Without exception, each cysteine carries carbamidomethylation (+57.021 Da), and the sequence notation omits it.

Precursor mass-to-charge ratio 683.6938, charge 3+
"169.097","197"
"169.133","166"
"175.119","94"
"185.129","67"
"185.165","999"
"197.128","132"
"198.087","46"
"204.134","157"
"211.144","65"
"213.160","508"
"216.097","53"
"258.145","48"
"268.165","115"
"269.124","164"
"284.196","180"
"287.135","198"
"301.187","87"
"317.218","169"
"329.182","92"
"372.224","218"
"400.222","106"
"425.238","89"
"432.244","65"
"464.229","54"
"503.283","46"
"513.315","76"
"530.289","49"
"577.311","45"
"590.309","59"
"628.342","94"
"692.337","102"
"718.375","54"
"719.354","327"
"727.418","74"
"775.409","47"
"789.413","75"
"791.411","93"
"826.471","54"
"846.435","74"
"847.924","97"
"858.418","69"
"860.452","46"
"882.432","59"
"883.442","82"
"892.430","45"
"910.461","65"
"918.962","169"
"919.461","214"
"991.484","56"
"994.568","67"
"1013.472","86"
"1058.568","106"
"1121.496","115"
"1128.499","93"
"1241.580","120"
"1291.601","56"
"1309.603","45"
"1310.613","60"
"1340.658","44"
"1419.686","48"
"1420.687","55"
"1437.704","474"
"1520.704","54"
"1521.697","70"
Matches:
1. VIAASGIPVLDMAANTADLGK and a sodium ion in place of a proton (+21.982 Da), position not fixed by the fragments, highly likely
Protein match: Antifreeze protein, type I (SPO2988, Q5LP62) | Position in protein: 173-193 | Protein's organism: Ruegeria pomeroyi
Fragment ions:
internal PV-CO: 169.133
internal IA: 185.129
a2: 185.165
internal PV: 197.128
internal NT-H2O: 198.087
y2: 204.134
internal IP: 211.144
b2: 213.160
internal NT: 216.097
internal SGI: 258.145
internal GIP: 268.165
internal ANT-H2O: 269.124
b3: 284.196
internal ANT: 287.135
y3: 317.218
internal ASGI: 329.182
y4: 432.244
y5: 503.283
y7: 718.375
y14++: 719.354
y8: 789.413
y17++: 847.924
y9: 860.452
y18++: 883.442
y19++: 918.962
y19++ M+1: 919.461
y10: 991.484
y11: 1128.499
y12: 1241.580
y13: 1340.658
y14-H2O: 1419.686
y14-NH3: 1420.687
y14: 1437.704

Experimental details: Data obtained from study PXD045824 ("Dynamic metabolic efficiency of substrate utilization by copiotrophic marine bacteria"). Organisms in this study: Alteromonas macleodii and Ruegeria pomeroyi DSS-3. Sample conditions: strain: DSS-3; material: cells; medium: acetate. Protease: trypsin. The data come from Orbitrap Fusion.